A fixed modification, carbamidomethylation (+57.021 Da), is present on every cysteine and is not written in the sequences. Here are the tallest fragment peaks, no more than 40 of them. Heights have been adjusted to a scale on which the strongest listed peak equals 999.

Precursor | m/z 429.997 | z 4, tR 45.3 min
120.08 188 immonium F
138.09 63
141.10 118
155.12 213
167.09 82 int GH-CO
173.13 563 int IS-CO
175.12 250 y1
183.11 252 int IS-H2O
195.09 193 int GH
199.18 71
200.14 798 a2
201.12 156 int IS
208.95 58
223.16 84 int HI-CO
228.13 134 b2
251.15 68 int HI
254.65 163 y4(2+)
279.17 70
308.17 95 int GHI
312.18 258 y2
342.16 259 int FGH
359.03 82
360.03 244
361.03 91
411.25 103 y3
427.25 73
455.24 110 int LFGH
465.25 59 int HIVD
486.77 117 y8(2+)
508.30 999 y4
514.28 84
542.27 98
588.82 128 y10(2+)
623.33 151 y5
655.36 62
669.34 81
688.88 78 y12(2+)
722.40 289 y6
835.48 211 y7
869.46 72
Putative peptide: NLISLFGHIVDPVHR (high)
PTMs: none; Molecular formula: C79H125N23O20; Share of listed intensity explained: 80%; Cleavages seen: 11 of 14; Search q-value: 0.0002; Observed mass: 1715.959 Da; Order not shown by the fragments: N1-L2, S4-L5, F6-G7

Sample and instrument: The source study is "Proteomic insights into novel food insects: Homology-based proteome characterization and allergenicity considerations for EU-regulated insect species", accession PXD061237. The sample: material: dried whole insect powder. The peptides come from proteins digested with trypsin. Recorded on Q Exactive HF.